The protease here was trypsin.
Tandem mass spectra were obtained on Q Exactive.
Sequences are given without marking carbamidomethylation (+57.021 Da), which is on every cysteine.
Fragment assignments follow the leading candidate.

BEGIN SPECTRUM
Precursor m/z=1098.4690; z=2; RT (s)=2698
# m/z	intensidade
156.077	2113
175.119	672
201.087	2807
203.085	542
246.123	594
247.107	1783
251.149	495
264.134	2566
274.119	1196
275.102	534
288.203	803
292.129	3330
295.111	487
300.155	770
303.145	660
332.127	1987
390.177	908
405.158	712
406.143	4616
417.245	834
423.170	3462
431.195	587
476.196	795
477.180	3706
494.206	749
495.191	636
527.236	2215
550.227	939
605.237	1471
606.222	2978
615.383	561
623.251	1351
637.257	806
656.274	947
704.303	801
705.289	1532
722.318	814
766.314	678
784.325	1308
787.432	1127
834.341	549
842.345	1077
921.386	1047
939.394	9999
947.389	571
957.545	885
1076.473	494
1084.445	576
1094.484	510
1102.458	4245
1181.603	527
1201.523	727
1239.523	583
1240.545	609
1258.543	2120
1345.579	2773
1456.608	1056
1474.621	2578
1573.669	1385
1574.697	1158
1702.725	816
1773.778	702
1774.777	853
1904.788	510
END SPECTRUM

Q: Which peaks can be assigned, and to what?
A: {"156.077": "y1+", "303.145": "y2+", "390.177": "y3+", "527.236": "y4+", "656.274": "y5+", "842.345": "y7+", "939.394": "y8+", "1102.458": "y9+", "1201.523": "y10+", "1258.543": "y11+", "1345.579": "y12+", "1474.621": "y13+", "1702.725": "y15+", "1773.778": "y16+", "292.129": "b2+", "423.170": "b3+", "494.206": "b4+", "623.251": "b5+", "722.318": "b6+", "1094.484": "b10+", "921.386": "y8-H2O+", "1084.445": "y9-H2O+", "1240.545": "y11-H2O+", "1456.608": "y13-H2O+", "274.119": "b2-H2O+", "275.102": "b2-NH3+", "405.158": "b3-H2O+", "406.143": "b3-NH3+", "476.196": "b4-H2O+", "477.180": "b4-NH3+", "605.237": "b5-H2O+", "606.222": "b5-NH3+", "704.303": "b6-H2O+", "705.289": "b6-NH3+", "834.341": "b7-NH3+", "1076.473": "b10-H2O+", "1239.523": "b11-H2O+", "264.134": "a2+", "201.087": "internal AE", "203.085": "internal MA", "295.111": "internal YM", "300.155": "internal AEV", "332.127": "internal MAE", "431.195": "internal MAEV", "495.191": "internal YMAE", "550.227": "internal PGEEH", "637.257": "internal PGEEHS", "1774.777": "y16+ 13C"}

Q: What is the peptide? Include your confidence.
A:
#1 QYMAEVESGVYPGEEHSFH, probability 99%

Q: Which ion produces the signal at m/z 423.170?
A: The ion b3+ gives the peak at m/z 423.170; it corresponds to the first 3 residues (QYM), charge 1+.

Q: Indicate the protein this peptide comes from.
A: 3-methyl-2-oxobutanoate hydroxymethyltransferase (panB, Q8X929), residues 246 to 264.

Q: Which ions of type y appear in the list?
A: y1, y2, y3, y4, y5, y7, y8, y9, y10, y11, y12, y13, y15 and y16.